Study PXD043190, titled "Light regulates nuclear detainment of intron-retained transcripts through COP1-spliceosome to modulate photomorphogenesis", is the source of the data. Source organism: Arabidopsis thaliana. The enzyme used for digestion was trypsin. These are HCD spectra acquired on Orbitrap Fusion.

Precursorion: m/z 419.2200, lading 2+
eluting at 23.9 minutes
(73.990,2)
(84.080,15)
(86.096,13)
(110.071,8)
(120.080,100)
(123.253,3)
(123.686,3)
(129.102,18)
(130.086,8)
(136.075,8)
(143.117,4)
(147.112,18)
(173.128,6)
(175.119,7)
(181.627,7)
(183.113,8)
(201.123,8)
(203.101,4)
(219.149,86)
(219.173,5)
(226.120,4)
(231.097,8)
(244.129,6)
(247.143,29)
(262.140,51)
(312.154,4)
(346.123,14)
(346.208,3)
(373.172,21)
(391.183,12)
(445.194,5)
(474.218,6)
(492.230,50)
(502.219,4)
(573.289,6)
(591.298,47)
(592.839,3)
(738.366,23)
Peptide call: VFVTEDK [very strong, 99%]
Theoretical neutral mass: 836.4280 Da
Precursor error: -3.0 ppm
Matched intensity: 88%
Cleavages seen: 6 of 6
Measured neutral mass: 836.425 Da
Order taken from the database: none
Matched peaks:
imm K-17: 84.08
imm F: 120.08
y1-18: 129.10
y1-17: 130.09
y1: 147.11
int VT-28: 173.13
int VT-18: 183.11
int VT: 201.12
int TE-28: 203.10
a2: 219.15
int TE: 231.10
y2-18: 244.13
b2: 247.14
y2: 262.14
int TED: 346.12
y3-18: 373.17
y3: 391.18
int VTED: 445.19
y4-18: 474.22
y4: 492.23
y5-18: 573.29
y5: 591.30
y6: 738.37